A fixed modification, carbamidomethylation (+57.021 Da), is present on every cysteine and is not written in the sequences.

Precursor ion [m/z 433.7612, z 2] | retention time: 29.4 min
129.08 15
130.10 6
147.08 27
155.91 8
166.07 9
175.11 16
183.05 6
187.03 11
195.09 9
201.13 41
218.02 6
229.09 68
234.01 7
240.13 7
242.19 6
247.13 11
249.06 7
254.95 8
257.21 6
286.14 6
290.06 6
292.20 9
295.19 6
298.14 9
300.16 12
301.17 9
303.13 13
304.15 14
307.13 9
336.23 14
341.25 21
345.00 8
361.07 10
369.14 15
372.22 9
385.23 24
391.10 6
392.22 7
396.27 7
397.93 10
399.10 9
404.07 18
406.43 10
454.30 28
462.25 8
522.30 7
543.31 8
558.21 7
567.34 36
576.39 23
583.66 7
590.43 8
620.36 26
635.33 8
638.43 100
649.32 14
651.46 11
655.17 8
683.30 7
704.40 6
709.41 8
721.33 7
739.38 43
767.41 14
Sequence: VEAIIGHK
Posterior probability: 0.99
Modifications: none
Share of listed intensity explained: 42%
Cleavages seen: 6 of 7
Species: Leishmania donovani
Precursor neutral mass: 865.508 Da
Peak identities:
ion	m/z
y1-H2O	129.08
y1	147.08
a2	201.13
b2	229.09
b3	300.16
y3	341.25
a4	385.23
y4	454.30
y5	567.34
y6	638.43
y7	767.41

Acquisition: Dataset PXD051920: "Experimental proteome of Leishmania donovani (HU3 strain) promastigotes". Organism: Leishmania donovani. Mid-log promastigotes lysed in SDS/urea buffer; S-Trap trypsin digestion or short-run SDS-PAGE in-gel digestion with trypsin or chymotrypsin; C18 desalting; nanoLC (180 min gradient, C18) on LTQ-Orbitrap Velos Pro, top-20 DDA with dynamic exclusion. Experimental condition: strain: HU3; material: promastigote cells; time: mid-logarithmic growth phase; medium: RPMI with 10% fetal bovine serum and hemin. Enzyme: trypsin. MS instrument: LTQ Orbitrap Velos. Fragment m/z values are accurate only to about 0.5.